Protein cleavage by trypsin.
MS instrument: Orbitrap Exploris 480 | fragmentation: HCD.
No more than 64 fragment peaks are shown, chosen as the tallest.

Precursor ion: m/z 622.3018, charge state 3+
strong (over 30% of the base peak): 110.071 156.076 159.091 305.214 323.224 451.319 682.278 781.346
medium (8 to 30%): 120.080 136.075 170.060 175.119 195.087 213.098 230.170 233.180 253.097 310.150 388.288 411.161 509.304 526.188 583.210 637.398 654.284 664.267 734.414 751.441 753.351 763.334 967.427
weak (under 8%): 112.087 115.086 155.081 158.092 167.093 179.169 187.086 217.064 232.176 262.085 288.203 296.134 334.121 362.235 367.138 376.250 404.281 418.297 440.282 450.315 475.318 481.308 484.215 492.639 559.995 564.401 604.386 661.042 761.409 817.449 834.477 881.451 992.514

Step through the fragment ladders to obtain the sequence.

The precursor ion at m/z 622.3018 carries charge 3+, so its neutral mass is 1863.884 Da.

y series, reading in from the C-terminus, initial value water plus a proton (19.018):
y1 451.319: +432.301 = K(+304.21)
y2 637.398: +186.079 = W
y3 751.441: +114.043 = N
From the last y ion to the intact peptide (MH+): 1113.45 = a gap of unknown composition

b series, read from the N-terminus, beginning at a proton (1.007):
b2 195.087: +194.080 = possibly G + H
b3 296.134: +101.047 = T
b4 411.161: +115.027 = D
b5 526.188: +115.027 = D
b6 583.210: +57.022 = G
b7 682.278: +99.068 = V
b8 781.346: +99.068 = V
b9 967.427: +186.081 = W

From b 967.427, y 751.441 and the neutral mass: 147.03 = M(+15.99)

These singly charged ions give only part of the sequence: [gap 194.080]TDDGVVWM(+15.99)NWK(+304.21).

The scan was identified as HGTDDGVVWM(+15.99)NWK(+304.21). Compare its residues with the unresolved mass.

194.080 = HG (calculated 194.080)
The peptide's calculated mass is 1863.890 Da.

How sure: firm, 99%
Marked peaks: imm. H (110.071), imm. W (159.091), a2+ (167.093), b2+ (195.087), internal-M(+15.99)N (262.085), b3+ (296.134), cleaved tag (305.214), internal-WM(+15.99) (334.121), b4+ (411.161), y1+ (451.319), b9++ (484.215), b5+ (526.188), b6+ (583.210), y2+ (637.398), a7+ (654.284), b7-H2O+ (664.267), b7+ (682.278), y3-NH3+ (734.414), y3+ (751.441), a8+ (753.351), b8-H2O+ (763.334), b8+ (781.346), y4-CH4SO+ (834.477), y4-NH3+ (881.451), b9+ (967.427)